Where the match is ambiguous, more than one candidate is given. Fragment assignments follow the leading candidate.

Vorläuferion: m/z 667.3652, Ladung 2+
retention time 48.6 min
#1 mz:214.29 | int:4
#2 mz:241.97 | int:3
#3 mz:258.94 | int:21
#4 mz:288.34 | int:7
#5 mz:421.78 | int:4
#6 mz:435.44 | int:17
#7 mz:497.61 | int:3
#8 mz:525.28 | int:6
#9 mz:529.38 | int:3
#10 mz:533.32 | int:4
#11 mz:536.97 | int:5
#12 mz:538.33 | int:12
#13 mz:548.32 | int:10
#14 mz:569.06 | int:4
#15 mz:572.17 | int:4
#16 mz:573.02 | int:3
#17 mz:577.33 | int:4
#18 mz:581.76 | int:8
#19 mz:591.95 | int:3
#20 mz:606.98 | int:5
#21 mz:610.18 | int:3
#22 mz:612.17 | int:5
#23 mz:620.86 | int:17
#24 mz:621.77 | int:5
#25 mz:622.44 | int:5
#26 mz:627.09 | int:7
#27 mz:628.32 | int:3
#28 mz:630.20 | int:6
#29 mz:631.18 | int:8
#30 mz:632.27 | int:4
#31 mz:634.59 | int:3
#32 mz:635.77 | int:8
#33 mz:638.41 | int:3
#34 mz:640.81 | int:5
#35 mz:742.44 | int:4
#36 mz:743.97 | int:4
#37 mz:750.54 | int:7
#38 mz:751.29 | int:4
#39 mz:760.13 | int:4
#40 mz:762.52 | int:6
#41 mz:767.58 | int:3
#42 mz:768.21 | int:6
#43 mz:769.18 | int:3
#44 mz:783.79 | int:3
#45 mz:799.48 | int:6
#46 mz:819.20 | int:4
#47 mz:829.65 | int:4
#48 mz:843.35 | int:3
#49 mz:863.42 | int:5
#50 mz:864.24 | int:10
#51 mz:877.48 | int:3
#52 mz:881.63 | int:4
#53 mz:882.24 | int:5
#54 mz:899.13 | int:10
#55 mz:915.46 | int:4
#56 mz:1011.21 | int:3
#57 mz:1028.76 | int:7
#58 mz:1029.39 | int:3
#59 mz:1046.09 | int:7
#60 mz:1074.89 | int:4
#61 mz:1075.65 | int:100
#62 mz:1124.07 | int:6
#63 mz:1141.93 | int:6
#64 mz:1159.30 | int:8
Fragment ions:
y(2) +IR	288.34
y(3) +F	435.44
y(4) +L	548.32
y(6) +TI	762.52
y(7) +D	877.48
y(9) +PT	1075.65
y(9)++	538.33
b(2) +[+57.0215]-NS	258.94
b(5) +PTD	572.17
b(8) +TIL	899.13
b(10) +FI	1159.30
b(2)-NH3	241.97
b(9)-NH3	1029.39
Match: [+57.0215]-NSPTDTILFIR
Conf.: weak
Precursor neutral mass: 1332.716 Da

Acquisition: The sample comes from Mus musculus. Conditions of this sample: material: heart ventricle lysate. The digest was prepared with trypsin. Instrument: LTQ Orbitrap Discovery, CID. The fragment scans are low resolution (about ±0.5 m/z).